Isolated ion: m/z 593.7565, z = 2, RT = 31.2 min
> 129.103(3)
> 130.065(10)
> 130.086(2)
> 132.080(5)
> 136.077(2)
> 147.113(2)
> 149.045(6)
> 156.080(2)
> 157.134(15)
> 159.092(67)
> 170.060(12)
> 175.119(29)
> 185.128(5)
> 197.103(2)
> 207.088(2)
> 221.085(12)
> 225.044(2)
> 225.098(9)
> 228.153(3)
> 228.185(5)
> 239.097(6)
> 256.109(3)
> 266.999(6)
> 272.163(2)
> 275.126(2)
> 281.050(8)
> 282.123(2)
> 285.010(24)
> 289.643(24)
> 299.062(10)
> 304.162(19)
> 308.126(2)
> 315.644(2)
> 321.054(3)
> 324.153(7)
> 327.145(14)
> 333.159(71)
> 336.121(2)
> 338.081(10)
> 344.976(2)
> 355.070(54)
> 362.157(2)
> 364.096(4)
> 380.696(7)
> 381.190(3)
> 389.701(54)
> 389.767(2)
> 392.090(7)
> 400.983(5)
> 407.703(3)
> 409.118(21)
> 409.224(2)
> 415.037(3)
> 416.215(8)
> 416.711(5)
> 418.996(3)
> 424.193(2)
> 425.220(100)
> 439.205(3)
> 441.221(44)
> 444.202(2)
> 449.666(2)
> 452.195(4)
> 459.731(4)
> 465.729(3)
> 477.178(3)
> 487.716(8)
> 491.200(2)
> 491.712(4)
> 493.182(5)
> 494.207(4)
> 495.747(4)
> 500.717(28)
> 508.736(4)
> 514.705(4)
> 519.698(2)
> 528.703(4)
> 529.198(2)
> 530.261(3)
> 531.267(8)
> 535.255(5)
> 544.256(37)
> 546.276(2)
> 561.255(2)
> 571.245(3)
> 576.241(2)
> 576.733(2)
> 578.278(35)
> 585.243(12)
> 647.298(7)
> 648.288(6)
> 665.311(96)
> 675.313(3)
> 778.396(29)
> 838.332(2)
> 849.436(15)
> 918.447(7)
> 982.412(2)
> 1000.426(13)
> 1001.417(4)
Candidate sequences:
* WC(+47.98)ALSHHER - fairly high, 90%
Molecular formula: C49H71N17O16S; Calculated monoisotopic mass: 1185.4985 Da; Bonds covered: 8 of 8; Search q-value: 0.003; From protein: Serotransferrin (TF, P02787); Taxon: Homo sapiens; Stretches of unproven order: none
Explained peaks:
m/z 157.13: internal AL-CO
m/z 159.09: immonium W
m/z 175.12: y1
m/z 185.13: internal AL
m/z 197.10: internal SH-CO
m/z 207.09: internal SH-H2O
m/z 225.10: internal SH
m/z 275.13: internal HH
m/z 289.64: y4^2
m/z 304.16: y2
m/z 324.15: y5-H2O^2
m/z 333.16: y5^2
m/z 336.12: internal C(+47.98)AL
m/z 338.08: b2
m/z 362.16: internal SHH
m/z 380.70: y6-H2O^2
m/z 381.19: y6-NH3^2
m/z 389.70: y6^2
m/z 409.12: b3
m/z 416.22: y7-H2O^2
m/z 416.71: y7-NH3^2
m/z 424.19: y3-NH3
m/z 425.22: y7^2
m/z 441.22: y3
m/z 491.20: internal SHHE
m/z 491.71: y8-H2O^2
m/z 500.72: y8^2
m/z 561.26: y4-NH3
m/z 578.28: y4
m/z 585.24: precursor-NH3^2
m/z 647.30: y5-H2O
m/z 648.29: y5-NH3
m/z 665.31: y5
m/z 778.40: y6
m/z 849.44: y7
m/z 982.41: y8-H2O
m/z 1000.43: y8

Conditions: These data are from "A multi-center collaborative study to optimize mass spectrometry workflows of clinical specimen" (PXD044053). Sample origin: Homo sapiens. Proteolysis was carried out with trypsin. Fragmented using HCD.